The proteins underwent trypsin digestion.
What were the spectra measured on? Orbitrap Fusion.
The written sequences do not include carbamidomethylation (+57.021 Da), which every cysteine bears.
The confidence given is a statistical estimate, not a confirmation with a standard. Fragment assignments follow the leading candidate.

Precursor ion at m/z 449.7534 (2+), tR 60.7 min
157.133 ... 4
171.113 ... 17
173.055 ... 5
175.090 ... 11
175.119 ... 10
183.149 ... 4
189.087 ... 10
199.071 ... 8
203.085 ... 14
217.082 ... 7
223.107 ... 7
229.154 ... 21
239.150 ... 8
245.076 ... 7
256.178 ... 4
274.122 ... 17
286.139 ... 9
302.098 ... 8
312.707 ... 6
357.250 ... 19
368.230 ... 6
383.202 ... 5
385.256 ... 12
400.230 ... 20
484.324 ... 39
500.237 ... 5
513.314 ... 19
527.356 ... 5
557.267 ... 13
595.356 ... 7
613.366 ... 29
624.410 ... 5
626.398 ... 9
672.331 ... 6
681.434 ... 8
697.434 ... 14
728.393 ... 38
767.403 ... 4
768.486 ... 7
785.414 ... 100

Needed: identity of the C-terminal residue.
The residue is leucine or isoleucine (L/I).

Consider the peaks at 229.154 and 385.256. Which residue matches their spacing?
Difference 156.102, in line with arginine (R) (residue mass 156.101).

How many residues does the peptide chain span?
8 residues in total.

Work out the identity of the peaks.
m/z 171.11: b2
m/z 173.06: internal GD
m/z 217.08: internal DE-28
m/z 229.15: y2
m/z 245.08: internal DE
m/z 256.18: internal VR
m/z 286.14: b3
m/z 302.10: internal GDE
m/z 368.23: y3-17
m/z 385.26: y3
m/z 484.32: y4
m/z 595.36: y5-18
m/z 613.37: y5
m/z 728.39: y6
m/z 767.40: b7
m/z 785.41: y7

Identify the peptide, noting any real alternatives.
LGDEVRPL
Estimated confidence: 0.99

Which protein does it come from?
MOSC domain protein (SPO0531, Q5LW12, Ruegeria pomeroyi), residues 238 to 245.

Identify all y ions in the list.
y2, y3, y4, y5, y6 and y7.

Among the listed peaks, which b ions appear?
b2, b3 and b7.